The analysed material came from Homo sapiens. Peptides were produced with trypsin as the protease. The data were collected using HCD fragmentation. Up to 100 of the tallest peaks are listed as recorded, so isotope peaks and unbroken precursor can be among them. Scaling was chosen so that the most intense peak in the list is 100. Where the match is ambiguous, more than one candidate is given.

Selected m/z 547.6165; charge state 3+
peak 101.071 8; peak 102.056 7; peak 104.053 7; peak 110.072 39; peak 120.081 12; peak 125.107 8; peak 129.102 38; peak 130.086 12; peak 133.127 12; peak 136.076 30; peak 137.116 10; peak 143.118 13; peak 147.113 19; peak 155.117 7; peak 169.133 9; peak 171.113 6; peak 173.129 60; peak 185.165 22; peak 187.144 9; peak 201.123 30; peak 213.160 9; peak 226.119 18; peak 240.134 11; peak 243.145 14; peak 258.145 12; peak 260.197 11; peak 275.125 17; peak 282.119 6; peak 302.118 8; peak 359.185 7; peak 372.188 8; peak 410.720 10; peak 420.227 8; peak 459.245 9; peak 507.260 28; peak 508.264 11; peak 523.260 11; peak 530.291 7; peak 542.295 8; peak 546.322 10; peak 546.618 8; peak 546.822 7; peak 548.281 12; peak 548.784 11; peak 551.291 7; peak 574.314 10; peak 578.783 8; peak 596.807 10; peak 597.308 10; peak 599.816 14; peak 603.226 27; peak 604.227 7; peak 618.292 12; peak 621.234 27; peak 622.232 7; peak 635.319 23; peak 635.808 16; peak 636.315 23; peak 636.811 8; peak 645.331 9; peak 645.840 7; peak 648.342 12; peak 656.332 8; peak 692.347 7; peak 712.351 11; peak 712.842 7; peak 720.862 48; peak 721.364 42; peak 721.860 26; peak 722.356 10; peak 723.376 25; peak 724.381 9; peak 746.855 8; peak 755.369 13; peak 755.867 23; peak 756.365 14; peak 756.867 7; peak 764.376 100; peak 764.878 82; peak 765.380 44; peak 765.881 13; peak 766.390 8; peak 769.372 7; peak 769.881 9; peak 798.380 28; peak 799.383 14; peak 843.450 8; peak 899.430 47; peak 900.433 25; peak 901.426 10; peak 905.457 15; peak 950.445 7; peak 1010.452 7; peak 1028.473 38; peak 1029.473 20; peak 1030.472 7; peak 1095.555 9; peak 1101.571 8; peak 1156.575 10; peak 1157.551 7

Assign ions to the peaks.
101.071 imm. Q, 102.056 imm. E, 129.102 y1-H2O, 130.086 y1-NH3, 136.076 imm. Y, 143.118 int GL-CO, 147.113 y1, 171.113 int GL, 173.129 a2, 201.123 b2, 240.134 b3-H2O, 243.145 int NK, 258.145 b3, 260.197 y2, 372.188 int NKE, 420.227 y3, 507.260 y4, 508.264 y4 isotope, 578.783 y9^2, 618.292 y5-NH3, 635.319 y5, 635.808 y10^2, 636.315 y10^2 isotope, 636.811 y10^2 2nd isotope, 692.347 y11^2, 712.351 y12-NH3^2, 720.862 y12^2, 721.364 y12^2 isotope, 721.860 y12^2 2nd isotope, 722.356 y12^2 3rd isotope, 755.369 y13-H2O^2, 755.867 y13-NH3^2, 756.365 y13-NH3^2 isotope, 756.867 y13-NH3^2 2nd isotope, 764.376 y13^2, 764.878 y13^2 isotope, 765.380 y13^2 2nd isotope, 765.881 y13^2 3rd isotope, 798.380 y6, 799.383 y6 isotope, 843.450 b8, 899.430 y7, 900.433 y7 isotope, 1028.473 y8, 1029.473 y8 isotope, 1030.472 y8 2nd isotope, 1156.575 y9

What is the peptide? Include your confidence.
{"LSGLNKETYQSC[Carbamidomethyl]LK": 0.99}